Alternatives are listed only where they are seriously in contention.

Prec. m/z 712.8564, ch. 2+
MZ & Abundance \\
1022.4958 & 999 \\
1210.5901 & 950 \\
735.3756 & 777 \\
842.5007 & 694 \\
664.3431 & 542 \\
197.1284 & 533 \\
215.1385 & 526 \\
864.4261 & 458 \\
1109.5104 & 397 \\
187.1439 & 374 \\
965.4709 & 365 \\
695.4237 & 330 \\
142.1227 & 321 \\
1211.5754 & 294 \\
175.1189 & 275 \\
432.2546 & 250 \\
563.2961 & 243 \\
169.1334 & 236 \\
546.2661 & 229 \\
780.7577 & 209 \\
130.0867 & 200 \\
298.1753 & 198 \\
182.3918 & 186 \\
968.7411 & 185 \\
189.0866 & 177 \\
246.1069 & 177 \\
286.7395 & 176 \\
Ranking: {"LTTSGTEATMSAVR": "firm"}
Precursor mass error: +0.4 ppm
Share of listed intensity explained: 73%
Cleavages seen: 10 of 13
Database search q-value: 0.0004
Observed mass: 1423.698 Da
Residues the ladder does not order: L1-T2, S11-V13
Interpreted peaks: y(1)+ = 175.1189, y(4)+ = 432.2546, y(5)+ = 563.2961, y(6)+ = 664.3431, y(7)+ = 735.3756, y(8)+ = 864.4261, y(9)+ = 965.4709, y(10)+ = 1022.4958, y(11)+ = 1109.5104, y(12)+ = 1210.5901, b(2)+ = 215.1385, y(5)-NH3+ = 546.2661, b(2)-H2O+ = 197.1284, b(3)-H2O+ = 298.1753, a(2)+ = 187.1439, TS internal = 189.0866, TSG internal = 246.1069

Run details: Enzyme used for proteolysis: trypsin. Run on Q Exactive HF, fragmented with HCD.